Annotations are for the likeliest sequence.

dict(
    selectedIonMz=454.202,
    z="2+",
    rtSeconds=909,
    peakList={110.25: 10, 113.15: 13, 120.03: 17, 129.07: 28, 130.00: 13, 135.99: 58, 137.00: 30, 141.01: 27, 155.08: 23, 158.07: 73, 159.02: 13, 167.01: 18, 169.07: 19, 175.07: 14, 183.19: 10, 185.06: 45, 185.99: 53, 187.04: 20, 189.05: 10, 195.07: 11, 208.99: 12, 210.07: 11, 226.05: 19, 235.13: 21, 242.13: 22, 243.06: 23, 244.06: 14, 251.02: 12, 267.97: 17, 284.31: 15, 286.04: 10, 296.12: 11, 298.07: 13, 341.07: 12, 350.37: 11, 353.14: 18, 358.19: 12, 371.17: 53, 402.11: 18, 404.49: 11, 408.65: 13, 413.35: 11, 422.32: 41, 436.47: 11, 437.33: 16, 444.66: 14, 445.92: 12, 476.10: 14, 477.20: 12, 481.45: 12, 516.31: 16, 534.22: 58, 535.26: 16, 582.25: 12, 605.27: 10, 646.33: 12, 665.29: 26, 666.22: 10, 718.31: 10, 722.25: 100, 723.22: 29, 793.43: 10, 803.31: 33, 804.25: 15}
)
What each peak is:
  185.06 y1 +R[+10.0083]
  371.17 y3 +GE
  534.22 y4 +Y
  665.29 y5 +M
  722.25 y6 +G
  793.43 y7 +A
  185.99 b2 +NA
  243.06 b3 +G
  296.12 y2-H2O
  169.07 b2-NH3
  226.05 b3-NH3
  158.07 a2
  135.99 immonium Y
  535.26 y4 13C
  666.22 y5 13C
Peptide: NAGMYGER[+10.0083]
Posterior probability: 99%
Modified residues: a heavy SILAC label on R8
Molecular formula: C30[13C]6H56N8[15N]4O13S
Matched intensity: 43%
Backbone bonds with an ion: 6 of 7
Protein match: Aspartate aminotransferase, cytoplasmic (AAT2, P23542)
Organism: Saccharomyces cerevisiae
Residues whose order the peaks leave open: G6-E7

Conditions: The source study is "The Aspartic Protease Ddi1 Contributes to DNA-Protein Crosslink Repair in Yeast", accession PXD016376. Sample from Saccharomyces cerevisiae. Conditions of this sample: material: chromatin fraction. Cleavage enzyme: trypsin. Fragmentation was carried out by HCD, with Orbitrap Fusion as the instrument. Fragment m/z values are accurate only to about 0.5.